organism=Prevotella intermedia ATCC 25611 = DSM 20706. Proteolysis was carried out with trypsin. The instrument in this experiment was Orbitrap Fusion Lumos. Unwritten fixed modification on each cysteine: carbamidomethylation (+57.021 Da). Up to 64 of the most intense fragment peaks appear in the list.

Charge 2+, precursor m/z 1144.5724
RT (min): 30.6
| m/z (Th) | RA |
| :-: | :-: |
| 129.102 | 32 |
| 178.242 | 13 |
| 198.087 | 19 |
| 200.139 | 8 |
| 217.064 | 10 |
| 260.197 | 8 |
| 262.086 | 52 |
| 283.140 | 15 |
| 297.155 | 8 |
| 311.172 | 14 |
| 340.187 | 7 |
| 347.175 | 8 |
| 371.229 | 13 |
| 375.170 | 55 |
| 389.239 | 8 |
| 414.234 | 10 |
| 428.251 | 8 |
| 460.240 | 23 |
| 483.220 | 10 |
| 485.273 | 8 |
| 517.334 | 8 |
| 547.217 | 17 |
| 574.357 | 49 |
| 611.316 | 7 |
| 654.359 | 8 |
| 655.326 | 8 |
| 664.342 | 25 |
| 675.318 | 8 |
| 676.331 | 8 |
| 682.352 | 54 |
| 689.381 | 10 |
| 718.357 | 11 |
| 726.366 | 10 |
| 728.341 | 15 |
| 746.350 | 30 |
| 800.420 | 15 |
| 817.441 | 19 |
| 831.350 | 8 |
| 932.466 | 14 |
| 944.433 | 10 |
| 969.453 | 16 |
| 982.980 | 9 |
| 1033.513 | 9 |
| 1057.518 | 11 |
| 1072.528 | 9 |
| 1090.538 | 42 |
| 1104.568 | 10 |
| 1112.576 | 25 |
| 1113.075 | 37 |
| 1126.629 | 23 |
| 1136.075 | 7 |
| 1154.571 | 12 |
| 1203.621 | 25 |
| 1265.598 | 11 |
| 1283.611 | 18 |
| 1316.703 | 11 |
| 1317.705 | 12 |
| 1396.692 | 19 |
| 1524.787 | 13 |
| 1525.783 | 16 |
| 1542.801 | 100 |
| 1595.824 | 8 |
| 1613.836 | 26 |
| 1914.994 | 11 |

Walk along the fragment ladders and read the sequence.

The precursor is at m/z 1144.5724, its charge is 2+, and its neutral mass is 2287.130 Da.

y ladder from the C-terminus, baseline water + proton = 19.018:
y2 260.197: +241.179 = a gap (could be K + L/I, in either order)
y3 389.239: +129.042 = E
y4 517.334: +128.095 = K
y5 574.357: +57.023 = G
y6 689.381: +115.024 = D
y7 817.441: +128.060 = Q
y8 932.466: +115.025 = D
y9 1033.513: +101.047 = T
y10 1090.538: +57.025 = G
y11 1203.621: +113.083 = L/I
y12 1316.703: +113.082 = L/I
y14 1542.801: +226.098 = a gap (could be E + P, in either order)
y15 1613.836: +71.035 = A
Going from the last y ion to the whole peptide (MH+): 674.30 = a stretch of undetermined residues

Reading the b ions from the N-terminus, with a proton (1.007) as the start:
b2 262.086: +261.079 = a gap (could be C(+57.02) + T, or M(+15.99) + N, in either order)
b3 375.170: +113.084 = L/I
b5 547.217: +172.047 = a gap (could be D + G, in either order)
b6 675.318: +128.101 = K
b7 746.350: +71.032 = A

So far the sequence reads {261.079}L{172.047}KA{226.098}LLGTDQDGKE{241.179}, with masses in place of the unread parts. Any L could be I.

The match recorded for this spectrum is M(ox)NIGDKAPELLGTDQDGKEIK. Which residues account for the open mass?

- M(ox)N: calculated 261.078, observed 261.079
- GD: calculated 172.048, observed 172.047
- PE: calculated 226.095, observed 226.098
- IK: calculated 241.179, observed 241.179
Its calculated mass is 2287.137 Da, and the precursor gives 2287.130.

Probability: 99%
Explained peaks:
* 260.20 = y2 +IK
* 389.24 = y3 +E
* 517.33 = y4 +K
* 574.36 = y5 +G
* 689.38 = y6 +D
* 817.44 = y7 +Q
* 932.47 = y8 +D
* 1033.51 = y9 +T
* 1090.54 = y10 +G
* 1203.62 = y11 +L
* 1316.70 = y12 +L
* 1542.80 = y14 +PE
* 1613.84 = y15 +A
* 262.09 = b2 +M(ox)N
* 375.17 = b3 +I
* 547.22 = b5 +GD
* 675.32 = b6 +K
* 746.35 = b7 +A
* 129.10 = y1-H2O
* 371.23 = y3-H2O
* 800.42 = y7-NH3
* 1072.53 = y10-H2O
* 1524.79 = y14-H2O
* 1525.78 = y14-NH3
* 1595.82 = y15-H2O
* 198.09 = b2-CH4SO
* 311.17 = b3-CH4SO
* 483.22 = b5-CH4SO
* 611.32 = b6-CH4SO
* 682.35 = b7-CH4SO
* 728.34 = b7-H2O
* 347.18 = a3
* 718.36 = a7
* 1112.58 = precursor-CH4SO++
* 200.14 = int(KA)
* 340.19 = int(PEL)
* 414.23 = int(IGDK)
* 428.25 = int(GKEI)
* 1113.08 = precursor-CH4SO++ iso1
* 1317.71 = y12 iso1